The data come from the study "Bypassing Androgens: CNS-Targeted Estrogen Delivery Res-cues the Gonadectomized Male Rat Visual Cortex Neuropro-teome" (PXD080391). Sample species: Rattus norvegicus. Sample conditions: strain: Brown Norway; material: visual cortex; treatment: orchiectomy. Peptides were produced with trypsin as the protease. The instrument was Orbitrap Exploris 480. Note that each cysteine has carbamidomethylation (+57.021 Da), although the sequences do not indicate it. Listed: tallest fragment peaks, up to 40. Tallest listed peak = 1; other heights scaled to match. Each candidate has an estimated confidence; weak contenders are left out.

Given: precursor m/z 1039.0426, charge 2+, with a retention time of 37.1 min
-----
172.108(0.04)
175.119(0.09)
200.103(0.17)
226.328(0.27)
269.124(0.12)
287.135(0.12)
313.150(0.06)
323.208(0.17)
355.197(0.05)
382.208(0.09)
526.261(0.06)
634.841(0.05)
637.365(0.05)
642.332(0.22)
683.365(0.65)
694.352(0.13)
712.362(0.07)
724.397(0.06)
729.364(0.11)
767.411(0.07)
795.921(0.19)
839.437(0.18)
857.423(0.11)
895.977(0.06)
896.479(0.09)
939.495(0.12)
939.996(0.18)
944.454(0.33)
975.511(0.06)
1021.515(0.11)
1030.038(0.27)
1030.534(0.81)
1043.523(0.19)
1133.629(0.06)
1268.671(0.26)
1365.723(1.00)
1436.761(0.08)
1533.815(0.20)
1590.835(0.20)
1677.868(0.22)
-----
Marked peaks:
ion	m/z
y14	1365.723
precursor-NH3++	1030.534
y14++	683.365
y10	944.454
precursor-H2O++	1030.038
y13	1268.671
y6	642.332
y18	1677.868
y16	1533.815
y17	1590.835
y11	1043.523
y17++	795.921
y18++	839.437
y20++ iso1	939.996
b2	200.103
internal PPK	323.208
b8-H2O	694.352
b3-H2O	269.124
y20++	939.495
b3	287.135
y9	857.423
y7	729.364
y19++ iso1	896.479
y1	175.119
b4-H2O	382.208
y15	1436.761
b8	712.362
y16++	767.411
y19++	895.977
internal SGPA	313.150
b6-H2O	526.261
b12	1133.629
y13++	634.841
internal ISGP	355.197
a2	172.108
Shortlist:
#1 QASISGPAPPKVSGASPGGQQR	very high
Formula: C87H145N29O30; Precursor mass error: -0.3 ppm; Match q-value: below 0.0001; Protein match: Synapsin-1 (Syn1, P09951); Position in protein: 564-585; Taxon: Rattus norvegicus; Precursor neutral mass: 2076.071 Da; Order taken from the database: Q1-A2, P10-K11, G14-A15, P17-Q21